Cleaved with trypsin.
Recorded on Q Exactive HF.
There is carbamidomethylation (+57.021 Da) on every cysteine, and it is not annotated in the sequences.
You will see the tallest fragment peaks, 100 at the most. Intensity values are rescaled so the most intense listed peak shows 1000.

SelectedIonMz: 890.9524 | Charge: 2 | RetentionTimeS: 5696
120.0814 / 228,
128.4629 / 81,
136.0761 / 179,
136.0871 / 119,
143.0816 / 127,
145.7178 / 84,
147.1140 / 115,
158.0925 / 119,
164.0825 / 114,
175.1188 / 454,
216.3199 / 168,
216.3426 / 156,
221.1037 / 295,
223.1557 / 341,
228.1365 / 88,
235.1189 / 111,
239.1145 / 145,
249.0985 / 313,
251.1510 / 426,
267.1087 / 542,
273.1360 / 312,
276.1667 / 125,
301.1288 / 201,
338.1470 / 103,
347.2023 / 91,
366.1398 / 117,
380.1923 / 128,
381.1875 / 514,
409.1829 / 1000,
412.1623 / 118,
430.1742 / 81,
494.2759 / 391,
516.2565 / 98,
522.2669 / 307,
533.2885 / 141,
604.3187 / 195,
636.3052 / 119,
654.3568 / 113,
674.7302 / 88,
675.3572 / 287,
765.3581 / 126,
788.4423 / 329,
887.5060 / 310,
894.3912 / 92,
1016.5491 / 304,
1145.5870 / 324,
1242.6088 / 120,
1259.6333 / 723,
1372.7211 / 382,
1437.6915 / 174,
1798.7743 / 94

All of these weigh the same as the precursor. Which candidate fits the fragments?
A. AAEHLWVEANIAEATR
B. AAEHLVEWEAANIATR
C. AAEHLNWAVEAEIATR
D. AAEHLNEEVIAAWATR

D - AAEHLNEEVIAAWATR.

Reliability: 0.99
Fragment assignments: 175.1188 -> y1+ +R | 276.1667 -> y2+ +T | 347.2023 -> y3+ +A | 533.2885 -> y4+ +W | 604.3187 -> y5+ +A | 675.3572 -> y6+ +A | 788.4423 -> y7+ +I | 887.5060 -> y8+ +V | 1016.5491 -> y9+ +E | 1145.5870 -> y10+ +E | 1259.6333 -> y11+ +N | 1372.7211 -> y12+ +L | 143.0816 -> b2+ +AA | 409.1829 -> b4+ +EH | 522.2669 -> b5+ +L | 636.3052 -> b6+ +N | 765.3581 -> b7+ +E | 894.3912 -> b8+ +E | 158.0925 -> y1-NH3+ | 516.2565 -> y4-NH3+ | 1242.6088 -> y11-NH3+ | 381.1875 -> a4+ | 223.1557 -> internal-HL-CO | 239.1145 -> internal-EH-CO | 249.0985 -> internal-EH-H2O | 251.1510 -> internal-HL | 267.1087 -> internal-EH | 338.1470 -> internal-AEH | 380.1923 -> internal-EHL